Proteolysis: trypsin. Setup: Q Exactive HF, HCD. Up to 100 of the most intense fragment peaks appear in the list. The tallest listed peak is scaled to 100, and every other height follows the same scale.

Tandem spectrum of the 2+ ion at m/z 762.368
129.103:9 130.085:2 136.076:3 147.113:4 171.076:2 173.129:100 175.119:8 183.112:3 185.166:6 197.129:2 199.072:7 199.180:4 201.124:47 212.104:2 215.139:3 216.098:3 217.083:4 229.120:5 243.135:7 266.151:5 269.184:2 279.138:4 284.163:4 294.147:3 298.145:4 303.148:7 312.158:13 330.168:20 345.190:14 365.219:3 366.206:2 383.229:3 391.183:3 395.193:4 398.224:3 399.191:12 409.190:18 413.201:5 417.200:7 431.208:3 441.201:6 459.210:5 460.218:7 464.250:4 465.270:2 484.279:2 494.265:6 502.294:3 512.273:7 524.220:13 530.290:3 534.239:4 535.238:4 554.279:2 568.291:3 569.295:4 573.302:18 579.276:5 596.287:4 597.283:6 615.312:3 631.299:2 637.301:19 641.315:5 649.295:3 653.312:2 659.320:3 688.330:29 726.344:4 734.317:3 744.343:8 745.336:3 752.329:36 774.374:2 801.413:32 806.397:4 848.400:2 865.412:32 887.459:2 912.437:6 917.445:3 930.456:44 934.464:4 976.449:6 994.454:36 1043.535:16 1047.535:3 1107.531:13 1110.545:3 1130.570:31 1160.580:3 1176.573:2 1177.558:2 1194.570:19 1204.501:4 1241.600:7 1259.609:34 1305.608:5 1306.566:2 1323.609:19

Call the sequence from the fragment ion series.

Since the precursor at m/z 762.368 has charge 2+, its neutral mass is 1522.721 Da.

y ions: C-terminus first, starting mass water plus a proton (19.018):
y1 175.119: +156.101 = R
y3 409.190: +234.071 = possibly M(+15.99) + S
y4 524.220: +115.030 = D
y5 637.301: +113.081 = L/I
y6 752.329: +115.028 = D
y7 865.412: +113.083 = L/I
y8 994.454: +129.042 = E
y9 1107.531: +113.077 = L/I
y10 1194.570: +87.039 = S
y11 1323.609: +129.039 = maybe E
Going from the last y ion to the whole peptide (MH+): 200.12 = possibly L/I + S, or T + V

b series (read from the N-terminus; start 1.007, a proton):
b2 201.124: +200.117 = possibly L/I + S, or T + V
b3 330.168: +129.044 = maybe E
b4 417.200: +87.032 = S
b5 530.290: +113.090 = L/I
b6 659.320: +129.030 = E

That gives {200.117}{129.044}SLELDLD{234.071}R; these steps do not settle the rest. L = Leu or Ile.

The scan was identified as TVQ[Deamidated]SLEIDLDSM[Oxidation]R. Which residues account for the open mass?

TV accounts for the 200.117 gap (calc. 200.116).
Q[Deamidated] accounts for the 129.044 gap (calc. 129.043).
SM[Oxidation] accounts for the 234.071 gap (calc. 234.067).
Its calculated mass is 1522.718 Da, and the precursor gives 1522.721.

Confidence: 99%
Fragment annotation:
y1 175.119
y3 409.190
y4 524.220
y5 637.301
y6 752.329
y7 865.412
y8 994.454
y9 1107.531
y9^2 554.279
y10 1194.570
y11 1323.609
b2 201.124
b3 330.168
b4 417.200
b5 530.290
b6 659.320
y3-64 345.190
y3-18 391.183
y4-64 460.218
y5-64 573.302
y6-64 688.330
y6-18 734.317
y7-64 801.413
y8-64 930.456
y8-18 976.449
y9-64 1043.535
y10-64 1130.570
y10-18 1176.573
y10-17 1177.558
y11-64 1259.609
y11-18 1305.608
y11-18^2 653.312
b2-18 183.112
b3-18 312.158
b4-18 399.191
b5-18 512.273
b6-18 641.315
a2 173.129
internal Q[Deamidated]S-18 199.072
internal LE-28 215.139
internal Q[Deamidated]S 217.083
internal VQ[Deamidated] 229.120
internal LE 243.135
internal Q[Deamidated]SLE 459.210